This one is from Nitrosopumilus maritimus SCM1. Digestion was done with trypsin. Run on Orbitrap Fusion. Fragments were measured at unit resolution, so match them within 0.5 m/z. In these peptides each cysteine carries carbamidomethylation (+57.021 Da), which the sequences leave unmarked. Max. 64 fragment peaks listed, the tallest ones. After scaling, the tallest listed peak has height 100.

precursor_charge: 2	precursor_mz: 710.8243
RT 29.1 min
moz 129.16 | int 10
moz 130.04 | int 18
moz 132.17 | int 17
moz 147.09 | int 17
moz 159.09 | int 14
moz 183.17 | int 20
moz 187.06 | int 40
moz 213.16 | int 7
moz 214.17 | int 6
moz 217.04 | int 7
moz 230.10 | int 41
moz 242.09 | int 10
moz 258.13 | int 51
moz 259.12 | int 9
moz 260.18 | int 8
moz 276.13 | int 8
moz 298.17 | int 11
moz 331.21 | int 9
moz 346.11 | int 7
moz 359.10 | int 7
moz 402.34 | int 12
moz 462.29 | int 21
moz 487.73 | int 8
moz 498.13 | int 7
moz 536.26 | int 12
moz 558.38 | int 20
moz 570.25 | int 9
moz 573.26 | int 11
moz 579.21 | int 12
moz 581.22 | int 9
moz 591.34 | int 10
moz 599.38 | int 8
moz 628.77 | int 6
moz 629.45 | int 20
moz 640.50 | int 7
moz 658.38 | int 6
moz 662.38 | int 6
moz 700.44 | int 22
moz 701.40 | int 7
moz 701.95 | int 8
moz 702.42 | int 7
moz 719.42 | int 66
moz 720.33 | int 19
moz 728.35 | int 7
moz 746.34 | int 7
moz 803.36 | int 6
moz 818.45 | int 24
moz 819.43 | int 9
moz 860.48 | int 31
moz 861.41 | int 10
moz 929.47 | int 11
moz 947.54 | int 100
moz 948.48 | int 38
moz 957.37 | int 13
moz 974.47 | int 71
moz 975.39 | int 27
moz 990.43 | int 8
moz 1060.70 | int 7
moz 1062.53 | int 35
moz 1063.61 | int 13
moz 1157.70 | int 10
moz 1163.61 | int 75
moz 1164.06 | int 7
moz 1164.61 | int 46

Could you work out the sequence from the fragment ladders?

The precursor at m/z 710.8243 with charge 2+ has a neutral mass of 1419.634 Da.

In the y series, reading runs from the C-terminus and begins at water plus a proton (19.018):
y1 147.09: +128.07 = K/Q
y2 276.13: +129.04 = E
y3 462.29: +186.16 = W
y4 591.34: +129.05 = E
y5 662.38: +71.04 = A
y6 719.42: +57.04 = G
y7 818.45: +99.03 = V
y8 947.54: +129.09 = E
y9 1062.53: +114.99 = D
y10 1163.61: +101.08 = T
Delta mass, final y ion to intact peptide (MH+): 257.03 = a gap (could be A + W, or C(+57.02) + P, or E + K/Q, or R + T, in either order)

The b series goes from the N-terminus, and its starting value is a proton (1.007):
b2 258.13: +257.12 = a gap (could be A + W, or C(+57.02) + P, or E + K/Q, or R + T, in either order)
b3 359.10: +100.97 = T

Combined: [gap 257.12]TDEVGAEWE(K/Q). These steps give only the mass of each gap.

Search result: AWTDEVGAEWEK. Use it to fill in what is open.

257.12 Da is AW, whose residues add up to 257.116.
Calculated mass 1419.631 Da; observed 1419.634 Da.

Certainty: 0.99
Peak identities: 129.16 is y1-H2O; 147.09 is y1; 159.09 is imm(W); 230.10 is a2; 258.13 is b2; 276.13 is y2; 331.21 is a3; 359.10 is b3; 462.29 is y3; 573.26 is y4-H2O or y10-H2O(2+); 591.34 is y4; 662.38 is y5; 701.95 is prec-H2O(2+); 719.42 is y6; 720.33 is y6 M+1; 818.45 is y7; 819.43 is y7 M+1; 929.47 is y8-H2O; 947.54 is y8; 948.48 is y8 M+1; 1062.53 is y9; 1063.61 is y9 M+1; 1163.61 is y10